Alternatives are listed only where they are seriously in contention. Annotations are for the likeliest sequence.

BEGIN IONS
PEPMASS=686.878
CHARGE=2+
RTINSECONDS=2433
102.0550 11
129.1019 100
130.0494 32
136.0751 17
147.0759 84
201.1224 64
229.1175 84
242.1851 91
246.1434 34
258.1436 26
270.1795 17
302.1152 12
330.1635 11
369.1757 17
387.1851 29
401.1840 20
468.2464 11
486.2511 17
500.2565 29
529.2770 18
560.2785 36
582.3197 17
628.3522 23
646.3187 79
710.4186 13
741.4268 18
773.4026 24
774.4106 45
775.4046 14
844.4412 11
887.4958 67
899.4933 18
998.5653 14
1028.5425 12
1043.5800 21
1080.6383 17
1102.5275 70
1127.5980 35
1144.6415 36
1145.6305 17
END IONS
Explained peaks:
102.0550,imm. E
130.0494,y1-NH3+
147.0759,y1+
201.1224,a2+
229.1175,b2+
242.1851,internal LK
246.1434,y2+
258.1436,internal TGV
270.1795,internal GVL
302.1152,internal PGM[+15.9949]
330.1635,b3+
369.1757,b4-H2O+
387.1851,b4+
401.1840,internal PGM[+15.9949]V
468.2464,b5-H2O+
486.2511,b5+
582.3197,y6-CH4SO+
646.3187,y6+
710.4186,y7-CH4SO+
774.4106,y7+
887.4958,y8+
1028.5425,b10+
1043.5800,y10+
1080.6383,y11-CH4SO+
1127.5980,b11+
1144.6415,y11+
Rank 1: VETGVLKPGM[+15.9949]VVQ
Confidence: 95%
Modified residues: oxidation on M10
Theoretical neutral mass: 1371.7432 Da
Cleavages seen: 9 of 12
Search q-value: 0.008
Observed mass: 1371.741 Da

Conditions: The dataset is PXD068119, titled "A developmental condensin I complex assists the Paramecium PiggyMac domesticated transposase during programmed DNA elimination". The origin of the sample is Paramecium tetraurelia. The enzyme used for digestion was trypsin. The instrument was timsTOF Pro 2.